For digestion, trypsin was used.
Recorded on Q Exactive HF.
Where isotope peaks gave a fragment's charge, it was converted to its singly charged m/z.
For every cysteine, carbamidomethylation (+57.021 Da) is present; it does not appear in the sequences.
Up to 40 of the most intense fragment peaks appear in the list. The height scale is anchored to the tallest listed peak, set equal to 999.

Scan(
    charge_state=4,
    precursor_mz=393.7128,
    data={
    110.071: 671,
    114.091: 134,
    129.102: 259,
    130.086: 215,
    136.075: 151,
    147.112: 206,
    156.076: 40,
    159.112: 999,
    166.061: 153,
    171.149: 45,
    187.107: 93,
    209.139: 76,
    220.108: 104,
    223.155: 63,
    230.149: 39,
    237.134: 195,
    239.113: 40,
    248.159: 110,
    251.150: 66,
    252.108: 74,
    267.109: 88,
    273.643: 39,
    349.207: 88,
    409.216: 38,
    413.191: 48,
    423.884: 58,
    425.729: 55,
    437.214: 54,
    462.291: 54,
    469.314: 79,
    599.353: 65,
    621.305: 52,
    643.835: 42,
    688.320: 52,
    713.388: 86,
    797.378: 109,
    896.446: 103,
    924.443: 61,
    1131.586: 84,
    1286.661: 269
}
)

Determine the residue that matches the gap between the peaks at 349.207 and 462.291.
The spacing comes out at 113.084. That corresponds to leucine or isoleucine (L/I), residue mass 113.084.

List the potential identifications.
1. SVVHEGLHNHLTTK: very strong

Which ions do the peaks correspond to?
- imm. H, 110.071
- y1-H2O, 129.102
- y1-NH3, 130.086
- y1, 147.112
- a2, 159.112
- b2, 187.107
- VH-CO internal, 209.139
- LH-CO internal, 223.155
- y2-H2O, 230.149
- VH internal, 237.134
- HE-CO internal, 239.113
- y2, 248.159
- LH internal, 251.150
- HN internal, 252.108
- HE internal, 267.109
- y3, 349.207
- y7++, 425.729
- HEGL internal, 437.214
- y4, 462.291
- y5, 599.353
- y11++, 643.835
- y6, 713.388
- y10-H2O, 1131.586
- y11, 1286.661